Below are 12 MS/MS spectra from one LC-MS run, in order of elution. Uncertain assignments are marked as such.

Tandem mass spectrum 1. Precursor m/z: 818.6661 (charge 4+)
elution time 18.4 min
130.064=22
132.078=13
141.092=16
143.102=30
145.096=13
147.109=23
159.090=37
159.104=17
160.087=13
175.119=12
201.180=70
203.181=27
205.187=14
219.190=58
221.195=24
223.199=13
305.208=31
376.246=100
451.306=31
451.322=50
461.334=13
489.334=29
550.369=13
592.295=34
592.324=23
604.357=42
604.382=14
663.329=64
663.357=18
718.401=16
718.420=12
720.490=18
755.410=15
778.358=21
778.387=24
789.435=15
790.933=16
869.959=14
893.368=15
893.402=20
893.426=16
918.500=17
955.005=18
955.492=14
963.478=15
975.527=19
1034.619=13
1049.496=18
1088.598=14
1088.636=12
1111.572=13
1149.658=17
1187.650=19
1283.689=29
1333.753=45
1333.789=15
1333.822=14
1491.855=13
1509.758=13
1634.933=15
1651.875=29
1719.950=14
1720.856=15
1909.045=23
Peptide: [iTRAQ8plex]-SSNK[iTRAQ8plex]EEPEAASLGWGAGVDN[Deamidated]AGVSSSR
P(correct): 75%
Peak annotations: 159.090 [Imm-W], 175.119 [y1], 592.295 [y6], 663.329 [y7], 755.410 [b8^2], 778.358 [y8], 790.933 [b9^2], 869.959 [b11^2], 893.402 [y9], 955.005 [b13^2], 1049.496 [y11], 1283.689 [b6], 1651.875 [b10], 1909.045 [b13]

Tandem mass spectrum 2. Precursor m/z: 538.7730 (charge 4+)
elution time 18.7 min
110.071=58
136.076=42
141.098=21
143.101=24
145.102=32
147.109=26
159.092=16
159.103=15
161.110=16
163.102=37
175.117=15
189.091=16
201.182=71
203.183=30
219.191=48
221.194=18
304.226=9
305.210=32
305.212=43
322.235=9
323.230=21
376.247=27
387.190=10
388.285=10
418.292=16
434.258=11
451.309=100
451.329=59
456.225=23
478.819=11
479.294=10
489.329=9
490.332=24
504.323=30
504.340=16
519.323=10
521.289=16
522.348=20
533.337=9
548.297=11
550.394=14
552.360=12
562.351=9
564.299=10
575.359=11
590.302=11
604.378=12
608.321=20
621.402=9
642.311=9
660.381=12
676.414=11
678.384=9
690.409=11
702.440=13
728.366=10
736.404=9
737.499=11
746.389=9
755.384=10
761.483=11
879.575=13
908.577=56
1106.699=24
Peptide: [iTRAQ8plex]-TDSFVLHNQYWGSHR at M+1
P(correct): 45%
Peak annotations: 110.071 [Imm-H], 136.076 [Imm-Y], 159.092 [Imm-W], 175.117 [y1], 305.212 [whole tag], 456.225 [y4], 521.289 [b2], 590.302 [b3-H2O], 608.321 [b3], 642.311 [y5], 746.389 [b10-H2O^2], 755.384 [b4]

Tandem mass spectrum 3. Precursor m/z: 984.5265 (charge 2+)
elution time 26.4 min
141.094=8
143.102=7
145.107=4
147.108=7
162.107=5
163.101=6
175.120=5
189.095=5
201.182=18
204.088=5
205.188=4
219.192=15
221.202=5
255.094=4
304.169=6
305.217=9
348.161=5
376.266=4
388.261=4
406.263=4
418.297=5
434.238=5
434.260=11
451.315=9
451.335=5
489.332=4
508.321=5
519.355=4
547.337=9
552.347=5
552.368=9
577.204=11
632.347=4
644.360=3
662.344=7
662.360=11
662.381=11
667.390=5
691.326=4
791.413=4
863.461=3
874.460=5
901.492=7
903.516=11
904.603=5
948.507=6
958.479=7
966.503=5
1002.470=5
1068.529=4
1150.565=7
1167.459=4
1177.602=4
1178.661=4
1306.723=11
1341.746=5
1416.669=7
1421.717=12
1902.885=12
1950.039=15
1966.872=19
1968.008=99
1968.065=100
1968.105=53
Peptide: [iTRAQ8plex]-ELN[Deamidated]ELYSFDTK[iTRAQ8plex]
P(correct): 90%
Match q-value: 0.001
Peak annotations: 406.263 [a1], 434.260 [b1], 451.315 [y1], 547.337 [b2], 552.368 [y2], 644.360 [b3-H2O], 662.360 [b3], 667.390 [y3], 791.413 [b4], 901.492 [y5], 1416.669 [b9], 1421.717 [y9]

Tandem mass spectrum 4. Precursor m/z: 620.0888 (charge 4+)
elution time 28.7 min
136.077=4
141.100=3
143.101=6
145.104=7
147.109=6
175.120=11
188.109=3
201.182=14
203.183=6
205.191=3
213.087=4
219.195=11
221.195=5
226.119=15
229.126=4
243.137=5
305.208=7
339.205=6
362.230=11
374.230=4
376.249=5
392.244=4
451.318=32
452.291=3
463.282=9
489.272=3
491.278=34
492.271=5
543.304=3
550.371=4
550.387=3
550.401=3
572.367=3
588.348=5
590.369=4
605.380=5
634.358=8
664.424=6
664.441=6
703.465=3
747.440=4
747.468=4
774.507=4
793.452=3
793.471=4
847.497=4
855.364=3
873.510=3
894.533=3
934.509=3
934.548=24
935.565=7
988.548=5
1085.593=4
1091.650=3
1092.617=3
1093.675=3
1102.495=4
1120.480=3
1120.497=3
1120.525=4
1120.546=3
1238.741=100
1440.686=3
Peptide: [iTRAQ8plex]-GEPNSN[Deamidated]ESPQLLLENVK[iTRAQ8plex]
P(correct): 50%
Lower-ranked matches: [iTRAQ8plex]-GEPN[Deamidated]SNESPQLLLENVK[iTRAQ8plex] 35%
Localization is not certain.
Peak annotations for the first candidate: 339.205 [PQL internal], 362.230 [b1], 451.318 [y1], 463.282 [a2], 491.278 [b2], 550.387 [y2], 664.424 [y3], 793.471 [y4], 1102.495 [b8-H2O], 1120.497 [b8], 1440.686 [b11-H2O]

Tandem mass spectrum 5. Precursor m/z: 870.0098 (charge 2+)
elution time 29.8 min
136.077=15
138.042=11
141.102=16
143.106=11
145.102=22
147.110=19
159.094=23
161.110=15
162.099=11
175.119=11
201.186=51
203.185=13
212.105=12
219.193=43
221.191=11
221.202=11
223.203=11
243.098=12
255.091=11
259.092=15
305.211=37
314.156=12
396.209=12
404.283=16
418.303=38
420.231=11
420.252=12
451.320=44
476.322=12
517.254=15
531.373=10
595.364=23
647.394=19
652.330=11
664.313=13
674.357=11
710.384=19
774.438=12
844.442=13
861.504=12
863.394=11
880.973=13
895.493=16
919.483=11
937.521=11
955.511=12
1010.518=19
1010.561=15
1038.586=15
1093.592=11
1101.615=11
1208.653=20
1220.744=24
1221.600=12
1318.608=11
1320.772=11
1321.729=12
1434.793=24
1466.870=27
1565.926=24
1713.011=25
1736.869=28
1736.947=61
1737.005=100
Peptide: not identified

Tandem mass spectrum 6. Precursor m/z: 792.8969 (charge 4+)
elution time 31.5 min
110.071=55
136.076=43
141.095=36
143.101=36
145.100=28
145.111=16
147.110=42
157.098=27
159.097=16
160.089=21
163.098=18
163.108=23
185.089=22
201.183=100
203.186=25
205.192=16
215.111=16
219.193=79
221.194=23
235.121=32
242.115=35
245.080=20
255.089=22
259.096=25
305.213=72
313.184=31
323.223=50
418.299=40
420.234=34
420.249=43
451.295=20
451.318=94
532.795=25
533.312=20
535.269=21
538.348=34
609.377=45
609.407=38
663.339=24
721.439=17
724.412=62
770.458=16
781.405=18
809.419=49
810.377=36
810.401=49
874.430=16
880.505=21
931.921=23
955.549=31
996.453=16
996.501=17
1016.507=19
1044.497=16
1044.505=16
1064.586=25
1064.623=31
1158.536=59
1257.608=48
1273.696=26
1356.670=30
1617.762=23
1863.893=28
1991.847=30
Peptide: [iTRAQ8plex]-N[Deamidated]N[Deamidated]AGFPHNVVFDEDEIPSGVDASK[iTRAQ8plex]
P(correct): 95%
Peak annotations: 110.071 [Imm-H], 242.115 [PSG internal], 305.213 [whole tag], 313.184 [NVV internal], 420.234 [b1], 451.318 [y1], 532.795 [y8^2], 535.269 [b2], 538.348 [y2], 609.377 [y3], 724.412 [y4], 810.401 [b5], 874.430 [b13^2], 880.505 [y6], 931.921 [b14^2], 996.453 [b15^2], 1016.507 [a7], 1044.497 [b16-NH3^2], 1044.505 [b7], 1064.586 [y8], 1158.536 [b8], 1257.608 [b9], 1356.670 [b10]

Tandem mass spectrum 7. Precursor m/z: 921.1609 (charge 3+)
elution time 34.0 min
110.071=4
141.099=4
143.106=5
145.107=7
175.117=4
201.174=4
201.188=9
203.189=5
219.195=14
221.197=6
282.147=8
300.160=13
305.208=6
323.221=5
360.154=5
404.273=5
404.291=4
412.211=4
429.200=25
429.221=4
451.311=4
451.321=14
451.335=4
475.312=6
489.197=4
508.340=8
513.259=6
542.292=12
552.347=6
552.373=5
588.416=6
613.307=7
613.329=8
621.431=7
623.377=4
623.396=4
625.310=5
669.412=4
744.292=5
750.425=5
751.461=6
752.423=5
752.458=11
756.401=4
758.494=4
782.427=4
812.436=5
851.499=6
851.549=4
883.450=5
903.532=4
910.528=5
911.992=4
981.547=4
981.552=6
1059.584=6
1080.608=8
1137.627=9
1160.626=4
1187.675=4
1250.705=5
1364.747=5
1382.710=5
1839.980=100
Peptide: [iTRAQ8plex]-VTYNQAVGIFGFTGEDHIGK[iTRAQ8plex]
P(correct): 99%
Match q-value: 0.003
Peak annotations: 110.071 [Imm-H], 404.291 [b1], 451.321 [y1], 508.340 [y2], 621.431 [y3], 756.401 [y11^2], 758.494 [y4], 782.427 [b4], 981.547 [b6], 1059.584 [y7], 1080.608 [b7], 1137.627 [b8], 1160.626 [y8], 1250.705 [b9], 1364.747 [y10]

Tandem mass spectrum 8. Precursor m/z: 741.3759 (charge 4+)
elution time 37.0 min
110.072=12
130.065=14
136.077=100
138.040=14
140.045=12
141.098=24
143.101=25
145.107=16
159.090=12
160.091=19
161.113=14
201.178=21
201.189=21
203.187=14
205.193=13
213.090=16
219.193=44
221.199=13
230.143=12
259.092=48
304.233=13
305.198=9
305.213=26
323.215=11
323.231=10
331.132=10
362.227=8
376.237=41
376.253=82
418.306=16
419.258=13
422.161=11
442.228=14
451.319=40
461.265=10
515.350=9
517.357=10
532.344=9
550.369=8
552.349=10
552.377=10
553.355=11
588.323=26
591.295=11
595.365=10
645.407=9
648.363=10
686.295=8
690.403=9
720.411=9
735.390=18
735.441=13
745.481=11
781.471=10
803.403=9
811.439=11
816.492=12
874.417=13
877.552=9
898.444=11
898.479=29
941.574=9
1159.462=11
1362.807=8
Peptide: [iTRAQ8plex]-APN[Deamidated]FYYTQEDILYEETQTK[iTRAQ8plex]
P(correct): 55%
Peak annotations: 136.077 [Imm-Y], 305.213 [whole tag], 376.253 [b1], 451.319 [y1], 588.323 [b3], 735.390 [b4], 781.471 [y4], 898.444 [b5]

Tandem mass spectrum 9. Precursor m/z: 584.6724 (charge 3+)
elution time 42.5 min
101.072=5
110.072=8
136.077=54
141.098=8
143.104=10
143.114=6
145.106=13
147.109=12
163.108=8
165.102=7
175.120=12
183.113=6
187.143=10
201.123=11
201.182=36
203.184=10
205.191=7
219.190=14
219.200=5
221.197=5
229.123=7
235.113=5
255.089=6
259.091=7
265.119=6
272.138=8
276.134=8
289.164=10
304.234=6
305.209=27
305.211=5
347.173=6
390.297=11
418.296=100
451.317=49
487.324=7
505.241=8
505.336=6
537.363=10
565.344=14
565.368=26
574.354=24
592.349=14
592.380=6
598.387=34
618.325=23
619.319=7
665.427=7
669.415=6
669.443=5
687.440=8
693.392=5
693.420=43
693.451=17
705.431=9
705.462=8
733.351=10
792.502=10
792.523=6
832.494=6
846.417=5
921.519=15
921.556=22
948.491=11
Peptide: [iTRAQ8plex]-LSSLVTLDLSENR at M+1
P(correct): 99%
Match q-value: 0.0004
Peak annotations: 175.120 [y1], 272.138 [y2-NH3], 289.164 [y2], 390.297 [a1], 418.296 [b1], 487.324 [b2-H2O], 505.241 [y4], 505.336 [b2], 574.354 [b3-H2O], 592.349 [b3], 618.325 [y5], 687.440 [b4-H2O], 705.431 [b4], 733.351 [y6], 846.417 [y7]

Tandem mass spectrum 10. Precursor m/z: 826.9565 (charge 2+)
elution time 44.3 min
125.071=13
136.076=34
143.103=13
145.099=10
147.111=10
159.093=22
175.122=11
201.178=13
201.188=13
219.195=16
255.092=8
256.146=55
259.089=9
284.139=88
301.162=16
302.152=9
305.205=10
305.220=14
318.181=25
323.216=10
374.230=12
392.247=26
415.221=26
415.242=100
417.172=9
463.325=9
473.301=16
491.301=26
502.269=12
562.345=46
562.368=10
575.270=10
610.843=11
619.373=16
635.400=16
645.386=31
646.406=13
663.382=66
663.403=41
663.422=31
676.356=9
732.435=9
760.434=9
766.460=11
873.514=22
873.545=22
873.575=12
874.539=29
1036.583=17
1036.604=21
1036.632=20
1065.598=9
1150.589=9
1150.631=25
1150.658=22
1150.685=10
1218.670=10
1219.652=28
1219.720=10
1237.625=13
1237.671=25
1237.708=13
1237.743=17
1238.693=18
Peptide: [iTRAQ8plex]-SVATPIYNSPWL at M+1
P(correct): 99%
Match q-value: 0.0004
Peak annotations: 136.076 [Imm-Y], 159.093 [Imm-W], 318.181 [y2], 392.247 [b1], 415.242 [y3], 463.325 [a2], 473.301 [b2-H2O], 502.269 [y4], 562.345 [b3], 645.386 [b4-H2O], 663.403 [b4], 873.545 [b6], 1036.604 [b7], 1150.631 [b8], 1219.652 [b9-H2O], 1237.671 [b9]

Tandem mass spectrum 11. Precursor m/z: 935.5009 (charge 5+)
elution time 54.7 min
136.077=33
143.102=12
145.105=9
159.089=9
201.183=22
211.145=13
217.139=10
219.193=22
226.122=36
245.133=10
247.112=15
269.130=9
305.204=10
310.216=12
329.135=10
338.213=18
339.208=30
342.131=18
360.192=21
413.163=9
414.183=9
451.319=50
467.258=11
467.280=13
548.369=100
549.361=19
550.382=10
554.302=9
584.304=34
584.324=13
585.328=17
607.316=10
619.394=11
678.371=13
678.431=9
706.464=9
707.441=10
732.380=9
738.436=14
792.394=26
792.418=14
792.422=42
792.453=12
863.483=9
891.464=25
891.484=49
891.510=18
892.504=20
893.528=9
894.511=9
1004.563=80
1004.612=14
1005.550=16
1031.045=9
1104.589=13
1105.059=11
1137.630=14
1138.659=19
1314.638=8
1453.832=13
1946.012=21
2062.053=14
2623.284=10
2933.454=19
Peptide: [iTRAQ8plex]-SASQNVIPQLQSALPLVGQTEFN[Deamidated]TFEDVRDLYEGGIK[iTRAQ8plex]
P(correct): 45%
Lower-ranked matches: [iTRAQ8plex]-SASQNVIPQLQSALPLVGQTEFNTFEDVRDLYEGGIK[iTRAQ8plex] at M+1 30%; [iTRAQ8plex]-SASQNVIPQLQSALPLVGQ[Deamidated]TEFNTFEDVRDLYEGGIK[iTRAQ8plex] 5%
Peak annotations for the first candidate: 136.077 [Imm-Y], 451.319 [y1], 467.258 [PQLQ internal], 678.371 [b4], 792.418 [b5], 863.483 [a6], 891.484 [b6], 1004.563 [b7], 1031.045 [y15^2], 1453.832 [y10], 1946.012 [y14], 2623.284 [y20]

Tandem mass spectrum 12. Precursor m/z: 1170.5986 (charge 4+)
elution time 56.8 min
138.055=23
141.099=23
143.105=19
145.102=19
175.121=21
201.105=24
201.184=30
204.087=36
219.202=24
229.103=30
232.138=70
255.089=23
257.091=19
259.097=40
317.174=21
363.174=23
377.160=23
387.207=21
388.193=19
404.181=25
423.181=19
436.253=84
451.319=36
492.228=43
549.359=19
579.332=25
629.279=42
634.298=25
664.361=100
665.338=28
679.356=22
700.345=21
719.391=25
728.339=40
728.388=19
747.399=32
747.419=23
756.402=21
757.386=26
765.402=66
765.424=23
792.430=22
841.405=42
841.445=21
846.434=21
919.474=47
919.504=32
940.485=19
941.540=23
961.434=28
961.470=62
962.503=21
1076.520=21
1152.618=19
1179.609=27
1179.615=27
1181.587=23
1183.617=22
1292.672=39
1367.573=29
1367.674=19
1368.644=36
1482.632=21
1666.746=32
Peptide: [iTRAQ8plex]-MLDTPGPYLLDVIVPHQEHVLPMIPAN[Deamidated]GSFEDVITEGDGR at M+2
P(correct): 50%
Lower-ranked matches: [iTRAQ8plex]-MLDTPGPYLLDVIVPHQEHVLPMIPANGSFEDVITEGDGR at M+3 35%
A deamidated peptide is hard to tell from a heavier isotope of the unmodified one.
Peak annotations for the first candidate: 175.121 [y1], 232.138 [y2], 363.174 [PHQ internal], 404.181 [y4], 436.253 [b1], 629.279 [PHQEH internal], 664.361 [b3], 728.339 [PHQEHV internal], 747.399 [b4-H2O], 765.402 [b4], 846.434 [y8], 919.474 [b6], 961.470 [y9], 1179.609 [b8], 1292.672 [b9]

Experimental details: The sample material stems from Arachis hypogaea. Proteins were digested with trypsin. The measurements were made on TripleTOF 5600.